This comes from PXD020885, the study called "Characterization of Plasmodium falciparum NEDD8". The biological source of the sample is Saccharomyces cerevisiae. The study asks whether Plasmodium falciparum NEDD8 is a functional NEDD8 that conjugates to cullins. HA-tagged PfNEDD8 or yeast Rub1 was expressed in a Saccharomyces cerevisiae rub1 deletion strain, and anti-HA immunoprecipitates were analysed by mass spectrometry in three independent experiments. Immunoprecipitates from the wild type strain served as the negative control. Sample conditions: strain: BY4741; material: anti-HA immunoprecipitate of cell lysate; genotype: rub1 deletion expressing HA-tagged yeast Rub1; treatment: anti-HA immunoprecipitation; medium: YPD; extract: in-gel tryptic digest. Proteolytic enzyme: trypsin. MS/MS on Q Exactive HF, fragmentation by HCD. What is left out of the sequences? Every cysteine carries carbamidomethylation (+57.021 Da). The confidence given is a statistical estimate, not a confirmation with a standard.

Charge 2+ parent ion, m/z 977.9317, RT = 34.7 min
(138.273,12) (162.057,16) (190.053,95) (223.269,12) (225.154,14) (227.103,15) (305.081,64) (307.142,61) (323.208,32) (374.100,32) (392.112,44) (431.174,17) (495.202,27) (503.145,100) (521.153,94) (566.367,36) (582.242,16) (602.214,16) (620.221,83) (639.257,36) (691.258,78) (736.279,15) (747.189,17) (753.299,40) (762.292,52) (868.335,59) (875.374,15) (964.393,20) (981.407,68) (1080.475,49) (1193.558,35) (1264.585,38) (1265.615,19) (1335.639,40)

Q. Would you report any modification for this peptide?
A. Yes. Reportable: acetylation on the N-terminus and oxidation on M1.

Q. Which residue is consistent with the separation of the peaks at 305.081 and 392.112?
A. They sit 87.031 apart, and that matches serine (S) (residue mass 87.032).

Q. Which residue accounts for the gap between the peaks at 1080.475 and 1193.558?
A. The distance between the peaks is 113.083, which fits the residue mass of leucine or isoleucine (L/I), 113.084.

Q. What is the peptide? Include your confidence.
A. {"[+42.0106]-M[+15.9949]DSEVAALVIDNGSGMCK": "high, 99%"}

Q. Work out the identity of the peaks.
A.
y2: 307.142
y4: 495.202
y5: 582.242
y6: 639.257
y7: 753.299
y8: 868.335
y9: 981.407
y10: 1080.475
y11: 1193.558
y12: 1264.585
y13: 1335.639
b1: 190.053
b2: 305.081
b3: 392.112
b4: 521.153
b5: 620.221
b6: 691.258
b7: 762.292
b8: 875.374
y7-NH3: 736.279
y9-NH3: 964.393
b3-H2O: 374.100
b4-H2O: 503.145
b5-H2O: 602.214
a1: 162.057
internal DSEV: 431.174

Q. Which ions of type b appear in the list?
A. b1, b2, b3, b4, b5, b6, b7 and b8.